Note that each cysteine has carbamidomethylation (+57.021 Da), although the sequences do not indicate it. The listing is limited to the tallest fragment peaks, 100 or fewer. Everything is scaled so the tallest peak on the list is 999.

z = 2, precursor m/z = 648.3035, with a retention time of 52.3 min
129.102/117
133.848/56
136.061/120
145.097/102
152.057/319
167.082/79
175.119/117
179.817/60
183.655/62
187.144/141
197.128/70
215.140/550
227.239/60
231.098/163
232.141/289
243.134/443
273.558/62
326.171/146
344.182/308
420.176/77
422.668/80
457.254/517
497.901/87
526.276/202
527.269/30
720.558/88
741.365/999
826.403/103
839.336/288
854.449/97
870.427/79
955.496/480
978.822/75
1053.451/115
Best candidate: LETLSQS[+79.9663]PQGR - 98%
Molecular formula: C50H87N16O22P; Mass error: +0.5 ppm; Explained intensity: 71%; Bond coverage: 6 of 10; Organism: Homo sapiens; Specificity: one end was not made by the enzyme; Residues whose order the peaks leave open: L1-E2, S5-S7, P8-Q9
Annotated peaks: 175.119 -> y1; 215.140 -> a2; 231.098 -> int ET; 232.141 -> y2; 243.134 -> b2; 326.171 -> b3-H2O; 344.182 -> b3; 420.176 -> y7++; 457.254 -> y4; 526.276 -> y5-H3PO4; 741.365 -> b7-H3PO4; 839.336 -> y7; 854.449 -> y8-H3PO4; 955.496 -> y9-H3PO4

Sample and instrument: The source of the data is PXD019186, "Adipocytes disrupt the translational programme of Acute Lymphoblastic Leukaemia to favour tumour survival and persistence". Species of origin: Homo sapiens. The sample: strain: Nalm-6; material: leukaemia cells isolated from co-culture; health: acute lymphoblastic leukaemia; medium: RPMI 1640 with 10% FBS; extract: phosphopeptides (TiO2 enrichment). Digestion protease: trypsin. Source instrument: Q Exactive.